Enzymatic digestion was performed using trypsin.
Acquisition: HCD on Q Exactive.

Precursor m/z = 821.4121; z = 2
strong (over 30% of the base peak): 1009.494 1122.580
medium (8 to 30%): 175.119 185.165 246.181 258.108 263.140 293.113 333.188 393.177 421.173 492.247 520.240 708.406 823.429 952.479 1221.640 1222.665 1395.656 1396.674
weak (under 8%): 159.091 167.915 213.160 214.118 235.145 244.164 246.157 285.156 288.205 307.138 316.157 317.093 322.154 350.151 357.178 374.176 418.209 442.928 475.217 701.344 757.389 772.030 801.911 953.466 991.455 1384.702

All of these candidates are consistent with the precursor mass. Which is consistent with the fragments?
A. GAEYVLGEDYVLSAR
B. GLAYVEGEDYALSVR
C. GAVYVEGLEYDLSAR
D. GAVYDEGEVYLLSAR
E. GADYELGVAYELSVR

A, which is GAEYVLGEDYVLSAR. Matched b and y ions stand at 15 for A, 5 for B, 5 for C, 5 for D and 2 for E.

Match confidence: 0.99
Peak annotations: 175.12 y1 | 185.17 int(VL-CO) | 213.16 int(VL) | 235.15 int(YV-CO) | 246.16 y2 | 258.11 b3 | 263.14 int(YV) | 293.11 int(EY) | 316.16 y3-NH3 | 333.19 y3 | 393.18 a4 | 421.17 b4 | 492.25 a5 | 520.24 b5 | 708.41 y6 | 757.39 y13++ | 823.43 y7 | 952.48 y8 | 1009.49 y9 | 1122.58 y10 | 1221.64 y11 | 1384.70 y12 | 1396.67 b13